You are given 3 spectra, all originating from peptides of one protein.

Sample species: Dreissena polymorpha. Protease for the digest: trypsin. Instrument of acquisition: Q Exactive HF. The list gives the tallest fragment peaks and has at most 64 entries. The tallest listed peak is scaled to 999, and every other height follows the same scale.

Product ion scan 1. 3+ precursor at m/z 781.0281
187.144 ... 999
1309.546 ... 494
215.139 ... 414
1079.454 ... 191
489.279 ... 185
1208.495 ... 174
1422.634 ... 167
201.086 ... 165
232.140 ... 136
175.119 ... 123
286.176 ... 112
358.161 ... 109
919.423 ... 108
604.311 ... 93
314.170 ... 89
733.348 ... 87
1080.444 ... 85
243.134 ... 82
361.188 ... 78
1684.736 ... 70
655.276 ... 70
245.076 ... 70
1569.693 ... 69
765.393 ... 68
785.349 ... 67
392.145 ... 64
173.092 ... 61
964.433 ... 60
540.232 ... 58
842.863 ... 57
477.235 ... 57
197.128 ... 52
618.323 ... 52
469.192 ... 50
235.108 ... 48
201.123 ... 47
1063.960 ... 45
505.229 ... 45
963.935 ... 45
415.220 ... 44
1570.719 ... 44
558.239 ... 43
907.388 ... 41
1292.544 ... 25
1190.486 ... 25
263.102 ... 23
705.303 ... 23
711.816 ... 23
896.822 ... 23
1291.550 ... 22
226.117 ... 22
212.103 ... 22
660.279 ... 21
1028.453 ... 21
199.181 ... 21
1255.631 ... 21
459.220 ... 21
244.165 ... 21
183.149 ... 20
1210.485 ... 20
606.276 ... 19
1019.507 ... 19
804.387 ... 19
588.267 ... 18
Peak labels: 175.12 -> y1 +R | 232.14 -> y2 +G | 361.19 -> y3 +E | 489.28 -> y4 +K | 604.31 -> y5 +D | 733.35 -> y6 +E | 1079.45 -> y8 +C[Carbamidomethyl]W | 540.23 -> y8 2+ | 1208.50 -> y9 +E | 1309.55 -> y10 +T | 655.28 -> y10 2+ | 711.82 -> y11 2+ +I | 1569.69 -> y12 +F | 785.35 -> y12 2+ | 1684.74 -> y13 +D | 842.86 -> y13 2+ | 907.39 -> y14 2+ +E | 963.94 -> y15 2+ +L | 1028.45 -> y16 2+ +E | 1063.96 -> y17 2+ +A | 215.14 -> b2 +TL | 286.18 -> b3 +A | 415.22 -> b4 +E | 919.42 -> b8 | 1422.63 -> b12 | 1190.49 -> y9-H2O | 1291.55 -> y10-H2O | 1292.54 -> y10-NH3 | 197.13 -> b2-H2O | 187.14 -> a2 | 173.09 -> int(AE-CO) | 201.09 -> int(AE) | 235.11 -> int(DF-CO) | 243.13 -> int(EL) | 245.08 -> int(ED) | 263.10 -> int(DF) | 314.17 -> int(LAE) | 358.16 -> int(LED) | 392.15 -> int(EDF) | 477.24 -> int(DFIT) | 505.23 -> int(LEDF) | 964.43 -> y15 2+ 13C
First choice: TLAELEDFITEC[Carbamidomethyl]WEDKEGR (confidence 99%)

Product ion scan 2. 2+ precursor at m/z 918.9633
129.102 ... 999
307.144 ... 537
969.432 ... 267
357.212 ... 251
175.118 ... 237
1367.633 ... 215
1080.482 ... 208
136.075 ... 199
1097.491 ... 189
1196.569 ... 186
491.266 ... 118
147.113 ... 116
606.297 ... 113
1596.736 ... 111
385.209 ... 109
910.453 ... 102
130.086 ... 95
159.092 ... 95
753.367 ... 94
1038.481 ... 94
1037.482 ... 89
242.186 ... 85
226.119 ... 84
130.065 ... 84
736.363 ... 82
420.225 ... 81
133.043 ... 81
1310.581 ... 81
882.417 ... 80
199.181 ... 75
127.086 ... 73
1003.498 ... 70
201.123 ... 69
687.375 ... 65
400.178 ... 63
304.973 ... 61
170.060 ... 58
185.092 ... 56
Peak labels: 147.11 -> y1 +K | 307.14 -> y2 +C[Carbamidomethyl] | 420.23 -> y3 +L | 491.27 -> y4 +A | 606.30 -> y5 +D | 753.37 -> y6 +F | 882.42 -> y7 +E | 969.43 -> y8 +S | 1097.49 -> y9 +Q | 1196.57 -> y10 +V | 1310.58 -> y11 +N | 1367.63 -> y12 +G | 242.19 -> b2 +IK | 357.21 -> b3 +D | 129.10 -> y1-H2O | 130.09 -> y1-NH3 | 1080.48 -> y9-NH3 | 910.45 -> parent-NH3 2+ | 133.04 -> immonium C(cam)
First choice: IKDLGNVQSEFDALC[Carbamidomethyl]K (confidence 99%)

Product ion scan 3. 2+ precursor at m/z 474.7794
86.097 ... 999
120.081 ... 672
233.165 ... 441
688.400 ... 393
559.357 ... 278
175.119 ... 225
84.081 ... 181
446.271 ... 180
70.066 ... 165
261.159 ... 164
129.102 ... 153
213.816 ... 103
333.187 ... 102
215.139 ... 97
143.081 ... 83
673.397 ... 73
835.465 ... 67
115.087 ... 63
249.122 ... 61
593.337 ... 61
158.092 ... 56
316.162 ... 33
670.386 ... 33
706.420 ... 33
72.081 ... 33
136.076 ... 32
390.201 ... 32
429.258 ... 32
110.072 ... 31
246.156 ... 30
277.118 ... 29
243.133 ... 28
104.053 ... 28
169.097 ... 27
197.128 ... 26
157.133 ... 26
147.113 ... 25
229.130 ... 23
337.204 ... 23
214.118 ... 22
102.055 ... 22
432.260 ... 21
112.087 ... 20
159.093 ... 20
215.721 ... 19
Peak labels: 175.12 -> y1 +R | 246.16 -> y2 +A | 333.19 -> y3 +S | 446.27 -> y4 +I | 559.36 -> y5 +I | 688.40 -> y6 +E | 835.47 -> y7 +F | 261.16 -> b2 +LF | 390.20 -> b3 +E | 158.09 -> y1-NH3 | 229.13 -> y2-NH3 | 316.16 -> y3-NH3 | 670.39 -> y6-H2O | 233.17 -> a2 | 215.14 -> int(EI-CO) | 243.13 -> int(EI) | 249.12 -> int(FE-CO) | 277.12 -> int(FE) | 86.10 -> immonium L/I | 102.06 -> immonium E | 112.09 -> immonium R-NH3 | 120.08 -> immonium F
First choice: LFEIISAR (confidence 99%)

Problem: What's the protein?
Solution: Eukaryotic translation initiation factor 3 subunit C (DPMN_006469, A0A9D4MRZ6).

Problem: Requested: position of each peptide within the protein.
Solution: IKDLGNVQSEFDALCK (122-137), TLAELEDFITECWEDKEGR (158-176), LFEIISAR (364-371).

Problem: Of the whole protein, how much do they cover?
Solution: 43 of 924 residues covered (5%).